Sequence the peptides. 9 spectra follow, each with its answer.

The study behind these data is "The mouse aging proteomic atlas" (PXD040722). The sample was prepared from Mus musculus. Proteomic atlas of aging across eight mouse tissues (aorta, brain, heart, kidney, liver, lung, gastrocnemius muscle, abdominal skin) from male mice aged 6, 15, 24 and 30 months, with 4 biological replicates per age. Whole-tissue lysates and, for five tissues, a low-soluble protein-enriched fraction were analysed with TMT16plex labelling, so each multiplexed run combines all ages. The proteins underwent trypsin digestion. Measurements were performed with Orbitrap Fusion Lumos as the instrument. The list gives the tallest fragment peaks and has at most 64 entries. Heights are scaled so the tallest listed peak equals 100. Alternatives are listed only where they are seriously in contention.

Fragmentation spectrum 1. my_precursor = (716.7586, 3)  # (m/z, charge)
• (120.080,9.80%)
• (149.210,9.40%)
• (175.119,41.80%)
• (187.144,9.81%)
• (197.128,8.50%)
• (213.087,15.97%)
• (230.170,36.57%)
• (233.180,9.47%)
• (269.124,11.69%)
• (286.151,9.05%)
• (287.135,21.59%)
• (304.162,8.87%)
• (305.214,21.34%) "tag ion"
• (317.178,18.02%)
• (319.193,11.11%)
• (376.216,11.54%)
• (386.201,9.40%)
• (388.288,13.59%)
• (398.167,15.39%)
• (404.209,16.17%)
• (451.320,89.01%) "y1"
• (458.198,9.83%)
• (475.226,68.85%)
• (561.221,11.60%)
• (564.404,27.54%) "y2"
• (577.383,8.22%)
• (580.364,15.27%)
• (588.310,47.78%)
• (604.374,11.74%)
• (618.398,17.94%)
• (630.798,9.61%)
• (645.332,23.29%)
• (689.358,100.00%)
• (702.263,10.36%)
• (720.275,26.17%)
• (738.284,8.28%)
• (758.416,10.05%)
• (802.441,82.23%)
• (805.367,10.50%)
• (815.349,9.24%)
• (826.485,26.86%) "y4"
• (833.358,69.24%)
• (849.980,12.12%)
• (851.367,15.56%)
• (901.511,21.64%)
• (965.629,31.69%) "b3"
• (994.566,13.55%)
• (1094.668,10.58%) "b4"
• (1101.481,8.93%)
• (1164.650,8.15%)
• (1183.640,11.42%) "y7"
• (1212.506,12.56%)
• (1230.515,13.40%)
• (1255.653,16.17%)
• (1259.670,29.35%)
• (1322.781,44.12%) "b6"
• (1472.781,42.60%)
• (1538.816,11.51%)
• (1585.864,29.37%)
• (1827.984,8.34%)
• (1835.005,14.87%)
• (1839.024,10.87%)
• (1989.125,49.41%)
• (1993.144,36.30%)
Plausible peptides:
  [+304.2071]-K[+304.2071]LDELDC[+45.9877]LIK[+304.2071] [90%]
Taxon: Mus musculus

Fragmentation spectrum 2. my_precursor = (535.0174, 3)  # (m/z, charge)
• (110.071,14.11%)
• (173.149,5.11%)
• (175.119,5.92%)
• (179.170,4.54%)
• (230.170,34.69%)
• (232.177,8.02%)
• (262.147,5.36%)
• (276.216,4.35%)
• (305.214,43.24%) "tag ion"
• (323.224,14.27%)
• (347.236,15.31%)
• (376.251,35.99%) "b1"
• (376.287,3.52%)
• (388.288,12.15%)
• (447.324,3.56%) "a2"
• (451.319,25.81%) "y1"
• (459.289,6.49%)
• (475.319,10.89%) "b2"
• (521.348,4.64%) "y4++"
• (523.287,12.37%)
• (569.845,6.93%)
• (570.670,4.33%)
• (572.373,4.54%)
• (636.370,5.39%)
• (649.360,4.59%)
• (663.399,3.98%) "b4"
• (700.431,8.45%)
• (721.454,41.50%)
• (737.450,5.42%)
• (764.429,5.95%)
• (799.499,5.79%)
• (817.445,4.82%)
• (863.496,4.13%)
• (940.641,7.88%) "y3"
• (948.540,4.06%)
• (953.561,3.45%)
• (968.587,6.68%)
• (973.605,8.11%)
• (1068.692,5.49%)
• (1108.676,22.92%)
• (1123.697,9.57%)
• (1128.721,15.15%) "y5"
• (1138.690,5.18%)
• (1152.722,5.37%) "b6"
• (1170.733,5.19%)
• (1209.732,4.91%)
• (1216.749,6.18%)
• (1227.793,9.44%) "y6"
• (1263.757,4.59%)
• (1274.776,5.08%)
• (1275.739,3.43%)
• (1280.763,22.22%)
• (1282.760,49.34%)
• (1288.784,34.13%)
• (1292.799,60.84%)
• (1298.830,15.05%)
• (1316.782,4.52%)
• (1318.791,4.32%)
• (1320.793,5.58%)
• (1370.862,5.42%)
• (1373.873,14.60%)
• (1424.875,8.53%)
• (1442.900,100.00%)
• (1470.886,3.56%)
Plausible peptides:
  [TMTpro]-AVSTGK[TMTpro]K[TMTpro] [90%]
Matched intensity: 20%
Taxon: Mus musculus

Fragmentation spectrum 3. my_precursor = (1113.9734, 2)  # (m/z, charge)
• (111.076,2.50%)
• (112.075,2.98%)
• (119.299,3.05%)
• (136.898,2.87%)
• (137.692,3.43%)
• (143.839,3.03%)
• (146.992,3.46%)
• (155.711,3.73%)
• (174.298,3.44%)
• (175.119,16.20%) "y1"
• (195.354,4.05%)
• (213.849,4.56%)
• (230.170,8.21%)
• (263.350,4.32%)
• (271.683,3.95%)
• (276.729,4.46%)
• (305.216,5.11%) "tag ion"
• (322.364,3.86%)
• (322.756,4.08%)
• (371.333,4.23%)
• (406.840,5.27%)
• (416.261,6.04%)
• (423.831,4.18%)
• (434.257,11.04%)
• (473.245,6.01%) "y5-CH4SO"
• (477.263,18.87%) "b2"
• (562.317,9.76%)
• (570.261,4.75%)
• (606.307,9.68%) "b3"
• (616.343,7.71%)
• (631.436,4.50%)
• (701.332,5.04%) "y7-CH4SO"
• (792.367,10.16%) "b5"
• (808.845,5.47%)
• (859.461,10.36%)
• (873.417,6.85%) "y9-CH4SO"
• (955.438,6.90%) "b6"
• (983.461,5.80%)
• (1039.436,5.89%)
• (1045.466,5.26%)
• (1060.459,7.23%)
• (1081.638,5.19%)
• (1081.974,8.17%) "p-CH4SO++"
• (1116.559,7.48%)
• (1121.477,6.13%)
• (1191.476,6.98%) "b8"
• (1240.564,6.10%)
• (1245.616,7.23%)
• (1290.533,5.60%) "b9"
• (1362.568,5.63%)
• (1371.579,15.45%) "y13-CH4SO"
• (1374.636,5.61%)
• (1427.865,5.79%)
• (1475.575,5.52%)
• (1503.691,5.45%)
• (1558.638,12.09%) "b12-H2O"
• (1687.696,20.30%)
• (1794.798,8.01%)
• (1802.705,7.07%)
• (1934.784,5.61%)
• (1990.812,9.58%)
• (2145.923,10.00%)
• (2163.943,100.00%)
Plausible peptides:
  [+304.2071]-GDEGEYSC[+45.9877]VATNNSGM[+15.9949]AR [90%]

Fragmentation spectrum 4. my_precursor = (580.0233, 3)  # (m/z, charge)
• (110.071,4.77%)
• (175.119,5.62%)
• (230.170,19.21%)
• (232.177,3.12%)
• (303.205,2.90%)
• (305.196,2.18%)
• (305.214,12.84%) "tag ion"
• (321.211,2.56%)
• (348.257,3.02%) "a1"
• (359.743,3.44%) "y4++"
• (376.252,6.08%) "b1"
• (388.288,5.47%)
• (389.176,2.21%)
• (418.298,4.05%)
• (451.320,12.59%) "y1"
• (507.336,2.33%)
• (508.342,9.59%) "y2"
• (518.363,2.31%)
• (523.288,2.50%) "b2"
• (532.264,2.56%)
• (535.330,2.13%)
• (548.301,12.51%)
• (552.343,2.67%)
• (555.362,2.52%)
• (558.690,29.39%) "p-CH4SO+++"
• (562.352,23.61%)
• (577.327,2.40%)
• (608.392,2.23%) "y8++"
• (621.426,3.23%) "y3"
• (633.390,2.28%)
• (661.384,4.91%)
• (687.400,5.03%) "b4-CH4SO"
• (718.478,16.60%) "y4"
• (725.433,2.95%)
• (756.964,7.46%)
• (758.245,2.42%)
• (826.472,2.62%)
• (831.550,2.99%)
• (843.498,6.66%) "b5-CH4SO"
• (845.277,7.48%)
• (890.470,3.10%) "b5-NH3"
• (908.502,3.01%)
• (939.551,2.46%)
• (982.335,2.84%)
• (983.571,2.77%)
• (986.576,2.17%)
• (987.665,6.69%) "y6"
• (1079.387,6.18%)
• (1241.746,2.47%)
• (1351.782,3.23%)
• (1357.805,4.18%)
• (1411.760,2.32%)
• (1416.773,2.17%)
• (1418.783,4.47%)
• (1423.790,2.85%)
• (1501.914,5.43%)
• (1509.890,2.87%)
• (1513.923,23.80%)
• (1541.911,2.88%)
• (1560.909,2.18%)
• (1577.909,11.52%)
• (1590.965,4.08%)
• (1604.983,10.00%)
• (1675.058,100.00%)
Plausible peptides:
  [TMTpro]-AM[Oxidation]LDRIPLGK[TMTpro] [99%]
Matched intensity: 26%
Taxon: Mus musculus

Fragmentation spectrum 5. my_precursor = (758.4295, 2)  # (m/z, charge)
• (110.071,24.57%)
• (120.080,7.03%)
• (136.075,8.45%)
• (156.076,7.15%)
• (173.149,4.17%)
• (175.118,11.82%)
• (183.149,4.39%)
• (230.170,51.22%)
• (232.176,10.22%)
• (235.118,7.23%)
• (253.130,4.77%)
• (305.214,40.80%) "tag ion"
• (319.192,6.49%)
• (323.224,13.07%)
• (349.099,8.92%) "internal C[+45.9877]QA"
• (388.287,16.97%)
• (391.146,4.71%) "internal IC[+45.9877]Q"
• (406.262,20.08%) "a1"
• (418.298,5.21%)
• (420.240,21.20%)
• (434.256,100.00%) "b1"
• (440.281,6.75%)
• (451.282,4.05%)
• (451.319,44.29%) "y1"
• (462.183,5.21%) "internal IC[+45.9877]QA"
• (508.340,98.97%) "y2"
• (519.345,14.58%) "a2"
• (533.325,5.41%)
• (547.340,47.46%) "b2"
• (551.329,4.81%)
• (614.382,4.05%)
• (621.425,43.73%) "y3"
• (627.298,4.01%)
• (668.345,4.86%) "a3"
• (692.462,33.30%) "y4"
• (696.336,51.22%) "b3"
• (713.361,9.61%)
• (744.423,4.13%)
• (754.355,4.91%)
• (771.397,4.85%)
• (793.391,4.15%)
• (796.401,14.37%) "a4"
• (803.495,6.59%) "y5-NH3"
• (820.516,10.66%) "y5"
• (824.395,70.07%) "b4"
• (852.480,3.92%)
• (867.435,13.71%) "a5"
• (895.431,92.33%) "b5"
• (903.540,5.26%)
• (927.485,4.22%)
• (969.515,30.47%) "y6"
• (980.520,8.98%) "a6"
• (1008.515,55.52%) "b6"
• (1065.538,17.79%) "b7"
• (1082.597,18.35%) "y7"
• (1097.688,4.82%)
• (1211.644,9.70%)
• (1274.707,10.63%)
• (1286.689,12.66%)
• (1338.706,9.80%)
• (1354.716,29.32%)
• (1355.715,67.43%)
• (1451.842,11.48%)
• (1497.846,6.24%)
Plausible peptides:
  [+304.2071]-EIC[+45.9877]QAIGK[+304.2071] [90%]
Taxon: Mus musculus

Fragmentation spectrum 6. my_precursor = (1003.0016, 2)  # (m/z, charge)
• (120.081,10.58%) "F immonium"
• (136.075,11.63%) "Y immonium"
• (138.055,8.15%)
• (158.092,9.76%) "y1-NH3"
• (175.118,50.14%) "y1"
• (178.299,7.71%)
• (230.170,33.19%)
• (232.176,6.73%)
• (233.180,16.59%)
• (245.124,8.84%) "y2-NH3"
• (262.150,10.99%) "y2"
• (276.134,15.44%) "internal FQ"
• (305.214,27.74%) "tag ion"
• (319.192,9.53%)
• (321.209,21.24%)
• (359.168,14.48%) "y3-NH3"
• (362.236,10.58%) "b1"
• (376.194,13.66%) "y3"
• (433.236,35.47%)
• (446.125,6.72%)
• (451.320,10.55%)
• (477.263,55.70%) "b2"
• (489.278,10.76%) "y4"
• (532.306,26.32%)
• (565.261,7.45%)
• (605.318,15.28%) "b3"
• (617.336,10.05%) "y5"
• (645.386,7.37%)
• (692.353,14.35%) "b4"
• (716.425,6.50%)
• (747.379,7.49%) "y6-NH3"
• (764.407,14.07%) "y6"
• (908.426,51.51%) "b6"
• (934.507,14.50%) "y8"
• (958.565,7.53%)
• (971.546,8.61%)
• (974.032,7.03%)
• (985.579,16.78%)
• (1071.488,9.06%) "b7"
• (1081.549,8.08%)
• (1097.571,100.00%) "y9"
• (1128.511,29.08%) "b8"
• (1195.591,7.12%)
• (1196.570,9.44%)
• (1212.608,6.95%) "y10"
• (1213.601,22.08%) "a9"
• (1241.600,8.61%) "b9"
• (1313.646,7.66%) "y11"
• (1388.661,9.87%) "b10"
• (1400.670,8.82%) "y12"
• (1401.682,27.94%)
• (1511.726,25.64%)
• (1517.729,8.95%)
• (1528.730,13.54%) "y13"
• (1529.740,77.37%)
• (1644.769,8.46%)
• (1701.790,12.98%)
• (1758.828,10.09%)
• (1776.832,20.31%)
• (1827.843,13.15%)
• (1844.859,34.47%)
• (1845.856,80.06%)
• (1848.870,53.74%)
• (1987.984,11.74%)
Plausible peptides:
  [TMTpro]-GDQSTDYGIFQINSR [99%]
Matched intensity: 48%
Taxon: Mus musculus

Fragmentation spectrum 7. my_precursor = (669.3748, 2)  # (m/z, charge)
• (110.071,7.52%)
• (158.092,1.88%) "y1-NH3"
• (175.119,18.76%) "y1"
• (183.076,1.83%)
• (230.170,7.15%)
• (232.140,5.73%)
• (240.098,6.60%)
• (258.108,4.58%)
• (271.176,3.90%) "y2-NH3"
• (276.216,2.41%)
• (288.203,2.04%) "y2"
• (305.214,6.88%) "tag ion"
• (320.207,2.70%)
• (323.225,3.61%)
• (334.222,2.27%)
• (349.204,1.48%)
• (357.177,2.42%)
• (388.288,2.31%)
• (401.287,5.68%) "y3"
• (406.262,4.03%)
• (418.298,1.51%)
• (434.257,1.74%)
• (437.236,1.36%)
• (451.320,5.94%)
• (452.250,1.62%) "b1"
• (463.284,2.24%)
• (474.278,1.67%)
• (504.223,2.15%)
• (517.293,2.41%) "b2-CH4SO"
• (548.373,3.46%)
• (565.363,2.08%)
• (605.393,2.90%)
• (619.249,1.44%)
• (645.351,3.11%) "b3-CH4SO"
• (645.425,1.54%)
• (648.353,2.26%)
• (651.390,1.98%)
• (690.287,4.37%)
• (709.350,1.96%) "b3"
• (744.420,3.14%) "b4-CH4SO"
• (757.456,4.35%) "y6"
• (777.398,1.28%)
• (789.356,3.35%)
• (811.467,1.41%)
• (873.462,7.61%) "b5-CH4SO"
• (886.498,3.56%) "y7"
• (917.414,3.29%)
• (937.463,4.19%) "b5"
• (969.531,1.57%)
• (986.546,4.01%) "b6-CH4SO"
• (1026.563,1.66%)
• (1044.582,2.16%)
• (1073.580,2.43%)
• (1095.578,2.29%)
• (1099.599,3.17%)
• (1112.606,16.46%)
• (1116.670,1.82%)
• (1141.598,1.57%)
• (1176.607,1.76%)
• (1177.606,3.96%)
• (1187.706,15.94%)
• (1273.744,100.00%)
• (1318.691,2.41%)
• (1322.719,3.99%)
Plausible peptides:
  [TMTpro]-M[Oxidation]EQVEILR [90%]
Matched intensity: 22%
Taxon: Mus musculus

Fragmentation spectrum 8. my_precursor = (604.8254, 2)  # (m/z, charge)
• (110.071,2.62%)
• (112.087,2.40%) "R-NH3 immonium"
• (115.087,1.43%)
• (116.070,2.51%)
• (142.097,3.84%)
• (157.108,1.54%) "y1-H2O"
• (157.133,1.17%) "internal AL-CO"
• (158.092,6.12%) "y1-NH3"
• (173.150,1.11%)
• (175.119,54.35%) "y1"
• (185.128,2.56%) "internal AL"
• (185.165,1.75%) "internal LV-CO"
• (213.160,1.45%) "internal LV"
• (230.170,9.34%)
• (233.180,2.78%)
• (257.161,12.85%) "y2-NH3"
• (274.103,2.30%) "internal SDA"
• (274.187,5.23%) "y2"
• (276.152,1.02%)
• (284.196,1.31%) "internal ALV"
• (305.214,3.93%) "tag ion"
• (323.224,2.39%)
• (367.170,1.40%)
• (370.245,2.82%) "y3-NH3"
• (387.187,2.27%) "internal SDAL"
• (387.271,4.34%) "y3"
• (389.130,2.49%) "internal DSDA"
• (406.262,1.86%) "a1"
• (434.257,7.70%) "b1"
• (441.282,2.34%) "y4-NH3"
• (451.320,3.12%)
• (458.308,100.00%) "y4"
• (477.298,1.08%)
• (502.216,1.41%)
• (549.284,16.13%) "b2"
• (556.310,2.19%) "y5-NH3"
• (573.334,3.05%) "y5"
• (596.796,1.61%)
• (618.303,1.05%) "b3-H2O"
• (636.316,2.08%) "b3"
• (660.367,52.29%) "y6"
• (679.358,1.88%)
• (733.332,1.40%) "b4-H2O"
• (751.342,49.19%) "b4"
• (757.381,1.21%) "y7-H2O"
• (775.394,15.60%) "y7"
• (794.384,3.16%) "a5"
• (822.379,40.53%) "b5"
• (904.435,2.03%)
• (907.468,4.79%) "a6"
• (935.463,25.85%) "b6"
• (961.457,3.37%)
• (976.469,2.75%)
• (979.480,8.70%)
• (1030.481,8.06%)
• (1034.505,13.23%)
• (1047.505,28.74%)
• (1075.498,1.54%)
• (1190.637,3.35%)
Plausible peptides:
  [TMTpro]-EDSDALVR [99%]
Matched intensity: 80%
Taxon: Mus musculus

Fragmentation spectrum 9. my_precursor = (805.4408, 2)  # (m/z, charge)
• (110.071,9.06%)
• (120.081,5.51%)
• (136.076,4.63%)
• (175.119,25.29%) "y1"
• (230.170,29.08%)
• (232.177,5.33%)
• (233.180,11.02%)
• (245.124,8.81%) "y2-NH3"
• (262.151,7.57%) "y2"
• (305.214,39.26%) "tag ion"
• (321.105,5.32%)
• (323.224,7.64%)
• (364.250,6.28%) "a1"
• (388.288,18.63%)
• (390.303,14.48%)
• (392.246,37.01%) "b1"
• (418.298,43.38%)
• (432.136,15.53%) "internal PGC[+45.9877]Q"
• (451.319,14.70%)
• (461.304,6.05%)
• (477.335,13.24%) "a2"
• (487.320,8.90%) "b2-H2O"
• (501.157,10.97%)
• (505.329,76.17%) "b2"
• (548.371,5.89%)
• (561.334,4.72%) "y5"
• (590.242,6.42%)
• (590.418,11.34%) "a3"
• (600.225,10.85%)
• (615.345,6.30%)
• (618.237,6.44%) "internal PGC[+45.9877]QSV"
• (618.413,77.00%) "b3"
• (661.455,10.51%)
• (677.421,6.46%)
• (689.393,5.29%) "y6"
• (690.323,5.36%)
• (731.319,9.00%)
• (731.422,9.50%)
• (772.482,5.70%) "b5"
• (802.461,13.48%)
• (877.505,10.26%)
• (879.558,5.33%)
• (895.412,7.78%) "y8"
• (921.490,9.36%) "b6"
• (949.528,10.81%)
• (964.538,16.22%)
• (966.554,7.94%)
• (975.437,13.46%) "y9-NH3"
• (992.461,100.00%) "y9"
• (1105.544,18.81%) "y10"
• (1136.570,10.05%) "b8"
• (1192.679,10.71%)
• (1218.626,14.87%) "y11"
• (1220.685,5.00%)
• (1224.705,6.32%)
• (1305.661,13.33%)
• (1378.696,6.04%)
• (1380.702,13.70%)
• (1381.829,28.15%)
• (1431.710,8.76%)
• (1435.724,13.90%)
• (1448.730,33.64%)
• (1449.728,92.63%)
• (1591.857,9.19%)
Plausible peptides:
  [+304.2071]-SLLPGC[+45.9877]QSVISR [90%]
Taxon: Mus musculus